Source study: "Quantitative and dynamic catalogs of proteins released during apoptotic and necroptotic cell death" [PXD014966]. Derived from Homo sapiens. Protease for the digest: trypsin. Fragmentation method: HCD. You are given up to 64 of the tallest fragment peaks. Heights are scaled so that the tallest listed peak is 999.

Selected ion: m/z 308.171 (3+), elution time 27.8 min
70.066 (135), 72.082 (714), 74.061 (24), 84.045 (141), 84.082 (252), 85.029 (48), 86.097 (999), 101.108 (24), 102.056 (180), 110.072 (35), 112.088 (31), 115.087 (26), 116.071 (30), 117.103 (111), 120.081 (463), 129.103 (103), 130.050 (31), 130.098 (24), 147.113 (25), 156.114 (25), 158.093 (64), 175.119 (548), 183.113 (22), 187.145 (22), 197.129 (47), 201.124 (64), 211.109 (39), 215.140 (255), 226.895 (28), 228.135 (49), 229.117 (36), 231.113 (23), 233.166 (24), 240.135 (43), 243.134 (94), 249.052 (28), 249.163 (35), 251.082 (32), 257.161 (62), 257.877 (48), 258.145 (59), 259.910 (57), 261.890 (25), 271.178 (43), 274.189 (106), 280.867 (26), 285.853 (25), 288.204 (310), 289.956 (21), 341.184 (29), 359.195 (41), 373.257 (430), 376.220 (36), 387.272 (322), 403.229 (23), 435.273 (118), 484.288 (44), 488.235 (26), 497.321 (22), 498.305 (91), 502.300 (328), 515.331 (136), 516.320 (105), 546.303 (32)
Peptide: KETEFLR (98%)
Molecular formula: C41H67N11O13
Intensity explained: 46%
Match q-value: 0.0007
Observed mass: 921.491 Da
Peak labels: 74.061 (imm T), 84.045 (imm E-H2O), 84.082 (imm K-NH3), 86.097 (imm L/I), 101.108 (a1), 102.056 (imm E), 112.088 (imm R-NH3), 120.081 (imm F), 158.093 (y1-NH3), 175.119 (y1), 240.135 (b2-H2O), 258.145 (b2), 271.178 (y2-NH3), 288.204 (y2), 341.184 (b3-H2O), 359.195 (b3), 435.273 (y3), 488.235 (b4), 546.303 (y4-H2O)